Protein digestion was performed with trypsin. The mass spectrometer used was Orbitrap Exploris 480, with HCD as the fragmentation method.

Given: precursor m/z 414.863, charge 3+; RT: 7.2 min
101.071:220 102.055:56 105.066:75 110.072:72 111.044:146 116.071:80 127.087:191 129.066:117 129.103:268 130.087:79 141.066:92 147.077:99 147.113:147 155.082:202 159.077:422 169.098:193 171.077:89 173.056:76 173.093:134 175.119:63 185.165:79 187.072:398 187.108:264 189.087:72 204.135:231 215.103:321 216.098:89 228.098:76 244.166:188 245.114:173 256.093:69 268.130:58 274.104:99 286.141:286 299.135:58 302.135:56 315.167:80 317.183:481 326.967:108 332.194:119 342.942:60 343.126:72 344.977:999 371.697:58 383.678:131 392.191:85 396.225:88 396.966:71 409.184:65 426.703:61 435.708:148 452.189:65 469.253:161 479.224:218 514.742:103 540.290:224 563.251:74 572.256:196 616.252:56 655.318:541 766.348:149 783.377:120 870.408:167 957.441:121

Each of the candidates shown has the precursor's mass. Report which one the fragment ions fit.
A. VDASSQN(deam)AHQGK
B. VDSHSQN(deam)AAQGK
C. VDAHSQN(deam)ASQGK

The answer is A. b and y ions matched in the spectrum: 16 for A, 7 for B and 9 for C.

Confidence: 98%
Peak identities: 655.318 (y6), 159.077 (int(AS)), 187.072 (int(DA)), 215.103 (b2), 286.141 (b3), 129.103 (y1-H2O), 187.108 (a2), 204.135 (y2), 540.290 (y5), 101.071 (immonium Q), 479.224 (y9 2+), 572.256 (y11 2+), 870.408 (y8), 469.253 (y4), 766.348 (y7-NH3), 435.708 (y8 2+), 147.113 (y1), 383.678 (y7-NH3 2+), 957.441 (y9), 783.377 (y7), 332.194 (y3), 514.742 (y10 2+), 274.104 (int(DAS)), 141.066 (int(AS-H2O)), 216.098 (int(SQ)), 392.191 (y7 2+), 315.167 (y3-NH3), 130.087 (y1-NH3), 563.251 (y11-H2O 2+), 110.072 (immonium H), 256.093 (int(DAS-H2O)), 452.189 (int(QN(deam)AH)), 409.184 (parent-NH3 3+), 426.703 (y8-H2O 2+), 268.130 (b3-H2O)